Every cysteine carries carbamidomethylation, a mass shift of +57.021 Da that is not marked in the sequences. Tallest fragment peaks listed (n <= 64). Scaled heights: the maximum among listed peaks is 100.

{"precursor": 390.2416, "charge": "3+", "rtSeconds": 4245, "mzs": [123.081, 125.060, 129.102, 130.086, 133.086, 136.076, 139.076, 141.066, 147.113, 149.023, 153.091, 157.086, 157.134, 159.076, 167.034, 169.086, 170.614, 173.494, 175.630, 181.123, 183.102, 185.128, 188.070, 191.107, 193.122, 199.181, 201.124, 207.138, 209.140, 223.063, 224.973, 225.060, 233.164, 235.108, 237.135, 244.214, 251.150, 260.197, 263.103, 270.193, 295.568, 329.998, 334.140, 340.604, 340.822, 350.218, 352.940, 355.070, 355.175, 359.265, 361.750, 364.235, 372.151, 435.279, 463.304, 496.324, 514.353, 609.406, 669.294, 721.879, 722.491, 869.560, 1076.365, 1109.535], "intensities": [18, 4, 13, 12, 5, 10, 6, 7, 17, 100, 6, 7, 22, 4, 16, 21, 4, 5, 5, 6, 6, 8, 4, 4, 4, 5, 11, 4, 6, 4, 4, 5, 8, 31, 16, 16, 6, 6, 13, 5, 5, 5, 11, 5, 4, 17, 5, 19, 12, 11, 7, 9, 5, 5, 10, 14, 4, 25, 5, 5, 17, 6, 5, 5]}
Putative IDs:
#1 LADFLIHVIK [very strong]
Monoisotopic mass: 1167.7016 Da | Error: +1.2 ppm | Explained intensity: 31% | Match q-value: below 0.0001 | Protein's organism: Entamoeba histolytica | Neutral mass: 1167.703 Da | Stretches of unproven order: L1-A2
Peak annotations:
y1-18 129.102
y1-17 130.086
y1 147.113
a2 157.134
b2 185.128
y2 260.197
internal ADF 334.140
internal IHV 350.218
y3 359.265
y6^2 361.750
internal LIH 364.235
internal LIHV 463.304
y4 496.324
y5 609.406
y6 722.491
y7 869.560

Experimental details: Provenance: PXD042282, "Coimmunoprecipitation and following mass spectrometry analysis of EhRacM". The biological source of the sample is Entamoeba histolytica HM-1:IMSS. Conditions of this sample: strain: HM-1:IMSS; material: trophozoites; genotype: HA-EhRacM overexpression; treatment: DSP crosslinking; medium: BIS medium; extract: anti-HA co-immunoprecipitation eluate. Peptides were generated by digestion with trypsin. Which instrument? Orbitrap Fusion Lumos.